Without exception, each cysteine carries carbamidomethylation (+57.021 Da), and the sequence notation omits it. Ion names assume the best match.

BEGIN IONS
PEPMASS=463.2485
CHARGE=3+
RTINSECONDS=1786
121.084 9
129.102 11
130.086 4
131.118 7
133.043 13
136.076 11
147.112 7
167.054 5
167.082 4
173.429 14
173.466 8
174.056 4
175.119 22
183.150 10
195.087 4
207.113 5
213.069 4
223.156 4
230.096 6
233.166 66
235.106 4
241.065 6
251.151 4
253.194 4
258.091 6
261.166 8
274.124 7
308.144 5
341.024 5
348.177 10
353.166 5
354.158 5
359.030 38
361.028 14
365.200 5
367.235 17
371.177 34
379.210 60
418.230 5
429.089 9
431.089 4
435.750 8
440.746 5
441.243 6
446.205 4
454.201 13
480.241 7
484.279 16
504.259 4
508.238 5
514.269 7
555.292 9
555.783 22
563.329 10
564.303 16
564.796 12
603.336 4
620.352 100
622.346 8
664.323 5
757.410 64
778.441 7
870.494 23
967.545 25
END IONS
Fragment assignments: C(cam) immonium at 133.043; y1 at 175.119; int HG at 195.087; int LH-CO at 223.156; int CP-CO at 230.096; a2 at 233.166; int LH at 251.151; int CP at 258.091; int IC at 274.124; y2 at 365.200; int ICP at 371.177; y6 2+ at 379.210; y7 2+ at 435.750; y8 2+ at 484.279; int CPLH at 508.238; y9-NH3 2+ at 555.783; y4 at 563.329; y9 2+ at 564.303; y5-NH3 at 603.336; y5 at 620.352; y6 at 757.410; y7 at 870.494; y8 at 967.545
Top hit: FICPLHGVVW[+3.9949]R (probable)
PTMs: oxidation to kynurenine on W10
Calculated monoisotopic mass: 1386.7231 Da
Explained intensity: 62%
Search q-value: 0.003
Protein's organism: Fusobacterium nucleatum
Order not fixed by the main ion series: F1-I2

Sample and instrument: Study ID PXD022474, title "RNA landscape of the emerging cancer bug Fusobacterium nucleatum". The sample derives from Fusobacterium nucleatum subsp. nucleatum ATCC 23726. Protease for the digest: trypsin. Acquisition details: instrument Orbitrap Fusion, fragmentation HCD.